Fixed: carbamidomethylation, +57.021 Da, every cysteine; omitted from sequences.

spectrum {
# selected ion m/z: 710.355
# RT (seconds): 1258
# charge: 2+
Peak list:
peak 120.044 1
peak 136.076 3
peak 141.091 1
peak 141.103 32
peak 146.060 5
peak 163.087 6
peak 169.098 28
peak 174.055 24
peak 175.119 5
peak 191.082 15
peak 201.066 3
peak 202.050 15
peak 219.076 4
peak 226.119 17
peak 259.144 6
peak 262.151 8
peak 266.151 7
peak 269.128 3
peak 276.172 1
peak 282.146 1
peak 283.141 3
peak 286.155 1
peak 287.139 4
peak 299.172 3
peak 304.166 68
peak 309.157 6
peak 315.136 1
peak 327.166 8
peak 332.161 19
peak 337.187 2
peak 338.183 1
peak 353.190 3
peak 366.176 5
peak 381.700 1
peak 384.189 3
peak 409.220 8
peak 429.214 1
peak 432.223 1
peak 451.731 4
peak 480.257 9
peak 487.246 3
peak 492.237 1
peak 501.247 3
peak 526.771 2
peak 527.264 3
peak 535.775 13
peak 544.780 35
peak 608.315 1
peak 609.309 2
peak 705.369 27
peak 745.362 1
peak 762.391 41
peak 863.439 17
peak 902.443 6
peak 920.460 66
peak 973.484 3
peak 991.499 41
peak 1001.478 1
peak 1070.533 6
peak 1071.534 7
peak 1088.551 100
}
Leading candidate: W(+31.99)LPAGTGPQAFSR
Match probability: 0.90
Not ruled out: none
Modified residues: dioxidation on W1
Calculated monoisotopic mass: 1418.6943 Da
Bond coverage: 11 of 12
Source protein: Vasodilator-stimulated phosphoprotein (VASP, P50552)
Taxon: Homo sapiens
Order not shown by the fragments: W1-L2
Matched peaks: 175.12 (y1+); 262.15 (y2+); 409.22 (y3+); 480.26 (y4+); 608.32 (y5+); 705.37 (y6+); 353.19 (y6++); 762.39 (y7+); 381.70 (y7++); 863.44 (y8+); 432.22 (y8++); 920.46 (y9+); 991.50 (y10+); 1088.55 (y11+); 544.78 (y11++); 332.16 (b2+); 429.21 (b3+); 745.36 (y7-NH3+); 902.44 (y9-H2O+); 451.73 (y9-H2O++); 973.48 (y10-H2O+); 487.25 (y10-H2O++); 1070.53 (y11-H2O+); 1071.53 (y11-NH3+); 535.78 (y11-H2O++); 191.08 (a1+); 304.17 (a2+); 141.10 (PA-CO internal); 169.10 (PA internal); 226.12 (PQ internal); 283.14 (GPQ internal); 327.17 (PAGT internal); 384.19 (TGPQ internal)

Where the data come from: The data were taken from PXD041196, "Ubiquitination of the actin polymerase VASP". The sample comes from Homo sapiens. Protein cleavage by trypsin. Note that the data were acquired on Q Exactive HF with HCD fragmentation.